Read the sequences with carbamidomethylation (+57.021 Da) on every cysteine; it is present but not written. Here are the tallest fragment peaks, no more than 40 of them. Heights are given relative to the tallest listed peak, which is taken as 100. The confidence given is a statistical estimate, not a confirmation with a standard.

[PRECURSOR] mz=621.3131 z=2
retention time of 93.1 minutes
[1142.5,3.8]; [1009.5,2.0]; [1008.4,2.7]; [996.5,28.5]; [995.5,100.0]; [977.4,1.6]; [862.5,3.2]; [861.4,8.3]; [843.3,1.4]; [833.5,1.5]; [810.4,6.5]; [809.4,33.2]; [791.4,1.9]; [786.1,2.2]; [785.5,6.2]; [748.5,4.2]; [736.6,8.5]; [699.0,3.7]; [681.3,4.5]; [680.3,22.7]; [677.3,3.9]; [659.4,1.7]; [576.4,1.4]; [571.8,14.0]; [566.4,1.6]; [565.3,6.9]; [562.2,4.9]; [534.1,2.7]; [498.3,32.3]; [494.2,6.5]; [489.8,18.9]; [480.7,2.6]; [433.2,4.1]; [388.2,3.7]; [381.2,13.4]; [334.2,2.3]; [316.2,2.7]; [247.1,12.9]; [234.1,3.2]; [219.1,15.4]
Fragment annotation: {"y8": 995.5, "y7": 809.4, "y8^2": 498.3, "y8 13C": 996.5, "y6": 680.3, "a2": 219.1, "y9^2": 571.8, "y3": 381.2, "b2": 247.1, "b7": 861.4, "y5": 565.3, "y7 13C": 810.4, "y4": 494.2, "b4": 562.2, "y6 13C": 681.3, "b6": 748.5, "b3": 433.2, "b5": 677.3, "y9": 1142.5, "b7 13C": 862.5, "y2": 234.1, "b8": 1008.4, "a4": 534.1, "b8 13C": 1009.5, "y7-H2O": 791.4, "y8-H2O": 977.4, "y5 13C": 566.4}
Potential peptides:
1. VFWEDAIFSK, probability 50%
2. VFWEDALFSK, probability 50%
These differ only by I and L, which have the same mass.

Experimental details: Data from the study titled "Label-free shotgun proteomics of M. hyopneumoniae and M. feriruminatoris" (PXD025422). Species listed for the study: Mesomycoplasma hyopneumoniae 232 and Mycoplasma feriruminatoris. Sample conditions: strain: 232; material: cells; medium: Hayflick medium without glucose with 0.5% sodium pyruvate; time: 48 h growth. The enzyme used for digestion was trypsin. Spectra from LTQ Orbitrap Velos, fragmentation method CID. Fragment masses are of low resolution, good to about 0.5 m/z.